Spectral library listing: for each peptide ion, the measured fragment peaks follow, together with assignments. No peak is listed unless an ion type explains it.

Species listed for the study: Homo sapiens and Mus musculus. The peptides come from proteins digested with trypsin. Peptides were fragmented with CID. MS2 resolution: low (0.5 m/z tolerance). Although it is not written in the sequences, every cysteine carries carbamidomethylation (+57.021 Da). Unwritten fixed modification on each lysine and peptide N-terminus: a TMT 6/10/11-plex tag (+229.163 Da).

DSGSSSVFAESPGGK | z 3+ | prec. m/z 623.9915
294.11 28 y4(2+)
337.62 13 y5(2+)
376.26 5 y1
433.15 11 y2
434.16 2 y2 iso1
437.66 6 y7(2+)
489.09 2 b3
490.17 16 y3
491.34 2 y3 iso1
498.80 14 b8(2+)
511.13 3 y8(2+)
534.49 34 b9(2+)
587.18 76 y4
588.29 15 y4 iso1
598.84 41 b10(2+)
617.94 64 precursor-18(3+)
633.48 12 b11-18(2+)
642.35 100 b11(2+)
674.29 13 y5
675.28 6 y5 iso1
719.39 7 b13(2+)
750.25 2 b6
803.40 6 y6
849.40 18 b7
996.45 9 b8
997.58 3 b8 iso1
1067.40 3 b9
1196.38 9 b10
1197.40 4 b10 iso1
1283.28 11 b11
1284.21 4 b11 iso1
ID confidence: 0.99

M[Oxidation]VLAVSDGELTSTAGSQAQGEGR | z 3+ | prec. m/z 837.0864
361.18 7 y3
418.09 46 y4
419.22 7 y4 iso1
546.09 31 y5
547.20 6 y5 iso1
574.60 7 y12(2+)
589.43 11 b3
617.40 59 y6
660.24 11 b4
681.44 58 b11(2+)
715.93 24 b12-18(2+)
731.25 6 a5
745.15 16 y7
759.30 30 b5
760.34 7 b5 iso1
766.53 36 b13-18(2+)
801.74 80 b14-18(2+)
810.89 14 b14(2+)
814.11 8 y8-18
828.25 7 b6-18
832.19 9 y8
871.20 7 y9-18
872.37 9 y9-17
873.87 6 b16-18(2+)
883.34 12 b16(2+)
889.57 81 y9
937.81 7 b17-18(2+)
960.24 19 y10
973.64 10 b18-18(2+)
982.51 100 b18(2+)
1046.59 28 b19(2+)
1061.44 8 y11
1074.97 15 b20(2+)
1139.40 32 b21(2+)
1147.52 17 b9
1361.37 15 b11
ID confidence: 0.99

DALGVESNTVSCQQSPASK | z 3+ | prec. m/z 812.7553
376.06 9 y1
463.22 12 y2
529.37 6 b3
550.03 10 b9-18(2+)
586.39 5 b4
599.53 34 b10-18(2+)
608.20 5 b10(2+)
611.42 29 y9(2+)
631.53 89 y4
660.89 4 y10(2+)
685.17 6 b5
711.35 6 y11(2+)
718.36 35 y5
719.34 13 y5 iso1
846.26 8 y6
859.85 48 b14(2+)
901.38 4 b7
903.72 100 b15(2+)
1015.43 6 b8
1016.37 4 b8 iso1
1030.95 8 b18(2+)
1116.48 8 b9
1215.44 40 b10
1216.45 12 b10 iso1
1221.56 25 y9
ID confidence: 0.99